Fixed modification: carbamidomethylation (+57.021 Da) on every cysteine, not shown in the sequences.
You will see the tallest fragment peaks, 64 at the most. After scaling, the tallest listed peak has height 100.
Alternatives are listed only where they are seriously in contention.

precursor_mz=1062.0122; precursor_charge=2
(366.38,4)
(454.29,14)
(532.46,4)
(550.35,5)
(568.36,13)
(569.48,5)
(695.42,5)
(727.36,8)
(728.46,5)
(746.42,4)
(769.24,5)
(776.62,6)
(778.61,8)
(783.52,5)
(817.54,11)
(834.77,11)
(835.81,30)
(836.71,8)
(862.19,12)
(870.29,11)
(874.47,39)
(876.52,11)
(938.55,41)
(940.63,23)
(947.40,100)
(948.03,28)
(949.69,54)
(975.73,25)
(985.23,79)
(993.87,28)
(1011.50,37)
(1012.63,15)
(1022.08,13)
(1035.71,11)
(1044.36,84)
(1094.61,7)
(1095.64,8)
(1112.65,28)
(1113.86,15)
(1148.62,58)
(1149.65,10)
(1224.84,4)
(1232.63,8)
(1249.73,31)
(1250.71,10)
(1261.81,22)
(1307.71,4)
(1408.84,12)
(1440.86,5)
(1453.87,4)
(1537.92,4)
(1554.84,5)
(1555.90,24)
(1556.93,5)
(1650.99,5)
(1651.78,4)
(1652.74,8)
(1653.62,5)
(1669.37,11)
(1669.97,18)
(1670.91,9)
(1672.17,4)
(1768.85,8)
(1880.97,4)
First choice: NDSK(+8.01)DFFLHHGFTDVEAK(+8.01)
Probability correct: 0.99
Mods: a heavy SILAC label on K4 and a heavy SILAC label on K18
Theoretical neutral mass: 2122.0091 Da
Precursor mass error: +0.4 ppm
Intensity explained: 67%
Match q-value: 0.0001
Protein match: Uncharacterized N-acetyltransferase SAV1176 (SAV1176, Q931T2)
Residues: 117-134
Taxon: Staphylococcus aureus
Precursor neutral mass: 2122.010 Da
Residues the ladder does not order: N1-D5
Labelled peaks: 454.29 y4, 550.35 b5-H2O, 568.36 b5, 727.36 b12²⁺, 778.61 y13²⁺, 817.54 y7, 835.81 b14²⁺ or y14²⁺, 874.47 y8, 938.55 y16-H2O²⁺, 947.40 y16²⁺ or a8, 949.69 b16²⁺, 975.73 b8, 985.23 b17²⁺, 1011.50 y9, 1012.63 y9 isotope, 1094.61 b9-H2O, 1095.64 b9-NH3, 1112.65 b9, 1148.62 y10, 1149.65 y10 isotope, 1232.63 b10-NH3, 1249.73 b10, 1250.71 b10 isotope, 1261.81 y11, 1408.84 y12, 1453.87 b12, 1554.84 b13, 1555.90 y13, 1556.93 y13 isotope, 1669.97 b14, 1768.85 b15, 1880.97 b16-NH3

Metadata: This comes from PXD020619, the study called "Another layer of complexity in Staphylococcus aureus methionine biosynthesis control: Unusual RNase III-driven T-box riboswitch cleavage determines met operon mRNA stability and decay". Sampled organism(s): Staphylococcus aureus subsp. aureus str. Newman. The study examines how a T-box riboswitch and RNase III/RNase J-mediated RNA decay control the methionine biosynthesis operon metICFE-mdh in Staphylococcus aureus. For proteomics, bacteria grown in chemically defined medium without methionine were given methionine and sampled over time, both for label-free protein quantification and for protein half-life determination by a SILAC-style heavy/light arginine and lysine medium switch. The sample: strain: Newman; material: cells; medium: chemically defined medium without methionine; treatment: methionine addition after methionine deprivation; dose: 10 mM methionine. Proteolytic enzyme: trypsin. Fragment tolerance: 0.5 m/z.